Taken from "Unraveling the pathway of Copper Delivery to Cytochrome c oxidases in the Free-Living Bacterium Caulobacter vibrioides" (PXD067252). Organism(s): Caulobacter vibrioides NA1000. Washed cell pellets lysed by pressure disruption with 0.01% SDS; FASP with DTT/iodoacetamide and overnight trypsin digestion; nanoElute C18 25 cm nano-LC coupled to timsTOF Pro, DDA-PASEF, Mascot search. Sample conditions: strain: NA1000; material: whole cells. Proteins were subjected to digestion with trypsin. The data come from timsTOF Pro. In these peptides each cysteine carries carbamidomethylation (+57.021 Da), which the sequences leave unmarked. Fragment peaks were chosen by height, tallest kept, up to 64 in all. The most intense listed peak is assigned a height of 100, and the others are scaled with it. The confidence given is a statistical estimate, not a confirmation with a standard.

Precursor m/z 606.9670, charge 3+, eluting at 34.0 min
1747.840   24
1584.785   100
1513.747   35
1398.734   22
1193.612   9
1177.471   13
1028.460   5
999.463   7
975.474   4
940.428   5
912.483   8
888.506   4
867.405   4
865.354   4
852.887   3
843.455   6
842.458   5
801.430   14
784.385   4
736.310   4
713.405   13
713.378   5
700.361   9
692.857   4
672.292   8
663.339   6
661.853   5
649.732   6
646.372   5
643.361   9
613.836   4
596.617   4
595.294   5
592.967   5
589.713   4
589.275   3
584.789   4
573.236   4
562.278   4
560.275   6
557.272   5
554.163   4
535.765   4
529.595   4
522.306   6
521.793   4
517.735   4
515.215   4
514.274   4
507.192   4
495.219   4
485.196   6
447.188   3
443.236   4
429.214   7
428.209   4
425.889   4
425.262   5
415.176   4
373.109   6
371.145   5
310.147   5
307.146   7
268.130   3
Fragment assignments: 425.262 = y3 +HLR, 643.361 = y5 +FA, 842.458 = y7 +QA, 613.836 = y10++ +RID, 1398.734 = y12 +GD, 1513.747 = y13 +D, 1584.785 = y14 +A, 1747.840 = y15 +Y, 784.385 = y14-NH3++, 428.209 = int. IDQA
Assignment: AYADGDRIDQAFAHLR - 0.99
Calculated monoisotopic mass: 1817.8809 Da | Precursor mass error: -0.9 ppm | Matched intensity: 42% | Backbone bonds with an ion: 8 of 15 | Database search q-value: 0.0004 | Precursor neutral mass: 1817.879 Da | Order not shown by the fragments: G5-D6, R7-D9, Q10-A11, F12-A13, H14-R16